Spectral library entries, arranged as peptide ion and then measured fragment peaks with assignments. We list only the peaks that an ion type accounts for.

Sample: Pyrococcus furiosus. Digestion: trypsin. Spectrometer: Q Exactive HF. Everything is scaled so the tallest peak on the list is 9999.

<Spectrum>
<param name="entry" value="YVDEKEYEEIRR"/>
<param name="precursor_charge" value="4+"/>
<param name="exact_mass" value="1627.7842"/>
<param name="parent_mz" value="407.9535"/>
<mz_array>136.076 683.835 497.752 222.655 175.119 235.145 433.232 561.798 626.324 488.753 456.224</mz_array>
<intensity_array>9999 2717 2007 1954 1174 958 899 844 616 604 560</intensity_array>
<label>"immonium Y" "y10++" "y7++" "y3++" "y1" "a2" "y6++" "y8++" "y9++" "y7-H2O++" "y10+++"</label>
</Spectrum>
Reliability: 0.99

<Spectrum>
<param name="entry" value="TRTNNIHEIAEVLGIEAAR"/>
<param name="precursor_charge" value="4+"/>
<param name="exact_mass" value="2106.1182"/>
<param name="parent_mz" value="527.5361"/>
<mz_array>483.741 640.324 616.341 446.235 575.804 540.282 419.219 175.118 689.851 143.118 700.378 110.072 201.087 171.114 246.156 300.158 559.314 243.135 158.092 672.375</mz_array>
<intensity_array>9999 8642 6957 6401 4814 4602 3674 2756 1907 1460 1030 1008 792 721 591 589 543 530 522 501</intensity_array>
<label>"b8++" "b11++" "y6" "y4" "b10++" "b9++" "b7++" "y1" "b12++" "int(LG-CO)" "b6" "immonium H" "int(AE)" "int(LG)" "y2" "y6-NH3++" "y5" "int(EI)" "y1-NH3" "a6"</label>
</Spectrum>
Reliability: 0.99